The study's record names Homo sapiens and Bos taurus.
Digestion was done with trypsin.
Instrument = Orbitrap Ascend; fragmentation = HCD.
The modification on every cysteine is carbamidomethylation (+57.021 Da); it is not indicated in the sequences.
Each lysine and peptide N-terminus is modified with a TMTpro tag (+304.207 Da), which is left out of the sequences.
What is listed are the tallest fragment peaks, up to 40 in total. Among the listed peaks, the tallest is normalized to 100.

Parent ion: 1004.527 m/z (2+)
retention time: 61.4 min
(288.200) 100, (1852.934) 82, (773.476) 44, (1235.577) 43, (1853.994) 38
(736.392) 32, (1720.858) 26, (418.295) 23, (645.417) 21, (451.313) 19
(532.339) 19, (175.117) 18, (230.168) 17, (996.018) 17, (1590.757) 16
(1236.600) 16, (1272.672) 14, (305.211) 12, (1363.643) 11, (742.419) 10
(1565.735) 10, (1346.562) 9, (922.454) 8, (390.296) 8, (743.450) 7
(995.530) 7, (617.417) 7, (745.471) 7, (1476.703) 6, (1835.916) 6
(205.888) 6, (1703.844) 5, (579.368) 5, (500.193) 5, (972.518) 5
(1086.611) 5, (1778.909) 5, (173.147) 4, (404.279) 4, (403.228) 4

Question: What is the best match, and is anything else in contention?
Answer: LNIQPSEADYAVDIR
Certainty: 99%

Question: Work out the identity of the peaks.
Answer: 175.117: y1, 288.200: y2, 305.211: whole tag, 390.296: a1, 403.228: y3, 418.295: b1, 500.193: internal PSEAD, 532.339: b2, 617.417: a3, 645.417: b3, 736.392: y6, 773.476: b4, 922.454: y8, 995.530: parent-H2O++, 996.018: parent-NH3++, 1086.611: b7, 1235.577: y11, 1272.672: b9, 1363.643: y12, 1476.703: y13, 1590.757: y14, 1703.844: b13-NH3, 1720.858: b13

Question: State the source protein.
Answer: UDP-glucose:glycoprotein glucosyltransferase 1 (UGGT1, Q9NYU2, Homo sapiens), residues 440 to 454.

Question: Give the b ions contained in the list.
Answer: b1, b2, b3, b4, b7, b9 and b13.